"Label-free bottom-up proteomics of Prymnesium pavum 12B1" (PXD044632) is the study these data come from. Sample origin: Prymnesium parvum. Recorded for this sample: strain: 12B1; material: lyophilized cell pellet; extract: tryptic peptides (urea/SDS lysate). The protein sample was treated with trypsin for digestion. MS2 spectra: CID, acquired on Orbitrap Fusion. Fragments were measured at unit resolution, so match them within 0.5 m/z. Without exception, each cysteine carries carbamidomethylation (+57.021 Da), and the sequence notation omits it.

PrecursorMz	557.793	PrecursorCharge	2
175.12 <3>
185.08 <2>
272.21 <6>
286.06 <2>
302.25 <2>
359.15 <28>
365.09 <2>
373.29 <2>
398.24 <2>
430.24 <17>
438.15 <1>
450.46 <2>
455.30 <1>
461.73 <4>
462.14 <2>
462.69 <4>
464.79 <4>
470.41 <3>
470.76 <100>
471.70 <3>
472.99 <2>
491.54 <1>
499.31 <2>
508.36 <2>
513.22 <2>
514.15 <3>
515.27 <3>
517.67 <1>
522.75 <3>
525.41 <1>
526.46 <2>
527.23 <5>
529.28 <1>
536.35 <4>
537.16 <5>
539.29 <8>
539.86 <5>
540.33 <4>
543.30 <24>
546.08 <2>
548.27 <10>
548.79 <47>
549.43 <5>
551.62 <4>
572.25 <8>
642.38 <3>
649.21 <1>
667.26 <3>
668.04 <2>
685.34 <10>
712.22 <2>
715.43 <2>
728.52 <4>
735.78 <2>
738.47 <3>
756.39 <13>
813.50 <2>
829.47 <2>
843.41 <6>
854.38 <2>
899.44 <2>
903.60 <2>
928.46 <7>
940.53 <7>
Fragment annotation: 430.24: y4 | 543.30: y5 +I | 642.38: y6 +V | 470.76: y9^2+ +PSN | 572.25: b6 | 685.34: b7 +I | 667.26: b7-H2O | 359.15: b4 or y3 | 756.39: y7 or b8 | 548.79: prec-H2O^2+
Top candidate: SSPSNVIASPR [99%]
Explained intensity: 60% | Bond coverage: 4 of 10 | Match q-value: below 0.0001 | Source protein: PH domain-containing protein (AB1Y20_012055, A0AB34IN20) | Location: 166-176 | Organism: Prymnesium parvum